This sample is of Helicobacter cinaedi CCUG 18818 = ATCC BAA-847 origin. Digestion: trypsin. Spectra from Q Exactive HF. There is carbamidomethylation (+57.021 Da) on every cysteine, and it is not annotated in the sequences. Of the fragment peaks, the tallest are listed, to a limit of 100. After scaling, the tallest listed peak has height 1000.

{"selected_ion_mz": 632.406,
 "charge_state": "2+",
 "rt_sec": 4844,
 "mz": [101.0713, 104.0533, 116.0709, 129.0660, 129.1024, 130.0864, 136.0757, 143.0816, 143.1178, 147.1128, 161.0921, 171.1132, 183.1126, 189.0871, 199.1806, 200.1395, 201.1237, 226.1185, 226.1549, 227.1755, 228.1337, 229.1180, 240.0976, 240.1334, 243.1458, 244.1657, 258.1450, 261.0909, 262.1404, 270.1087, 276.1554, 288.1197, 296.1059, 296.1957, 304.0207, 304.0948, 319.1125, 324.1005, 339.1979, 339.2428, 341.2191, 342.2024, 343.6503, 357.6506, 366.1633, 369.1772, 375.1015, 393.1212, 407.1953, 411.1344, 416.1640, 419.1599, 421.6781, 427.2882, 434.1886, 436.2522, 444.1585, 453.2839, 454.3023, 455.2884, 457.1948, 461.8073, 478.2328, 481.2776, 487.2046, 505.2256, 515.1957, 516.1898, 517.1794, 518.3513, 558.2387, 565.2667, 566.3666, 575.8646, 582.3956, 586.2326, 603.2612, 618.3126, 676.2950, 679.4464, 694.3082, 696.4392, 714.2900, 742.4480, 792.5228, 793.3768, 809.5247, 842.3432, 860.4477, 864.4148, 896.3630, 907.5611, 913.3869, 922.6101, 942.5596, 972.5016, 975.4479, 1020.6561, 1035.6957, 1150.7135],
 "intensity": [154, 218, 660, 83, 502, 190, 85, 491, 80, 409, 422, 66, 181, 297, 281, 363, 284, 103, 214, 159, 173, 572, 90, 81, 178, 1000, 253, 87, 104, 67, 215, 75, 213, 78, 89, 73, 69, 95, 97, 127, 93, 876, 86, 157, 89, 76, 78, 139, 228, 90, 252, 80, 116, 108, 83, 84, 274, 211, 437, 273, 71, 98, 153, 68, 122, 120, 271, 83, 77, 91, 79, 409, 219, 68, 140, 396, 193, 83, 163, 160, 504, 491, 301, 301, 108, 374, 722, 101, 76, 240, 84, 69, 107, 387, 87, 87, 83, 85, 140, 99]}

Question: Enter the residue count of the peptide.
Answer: Residue count: 11.

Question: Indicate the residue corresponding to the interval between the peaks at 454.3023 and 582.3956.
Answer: It works out to 128.0933, which fits lysine (K) (residue mass 128.0950).

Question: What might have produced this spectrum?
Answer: LDLLINKPIPK
ID confidence: 0.99

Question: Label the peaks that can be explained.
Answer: y1-H2O 129.1024; y1-NH3 130.0864; y1 147.1128; a2 201.1237; y2-H2O 226.1549; b2 229.1180; y2 244.1657; internal LIN 341.2191; b3 342.2024; a4 427.2882; internal INKP 453.2839; y4 454.3023; b4 455.2884; y8^2+ 461.8073; y9^2+ 518.3513; y10^2+ 575.8646; y5 582.3956; y6 696.4392; y7 809.5247; b8 907.5611; y8 922.6101; b9 1020.6561; y9 1035.6957; y10 1150.7135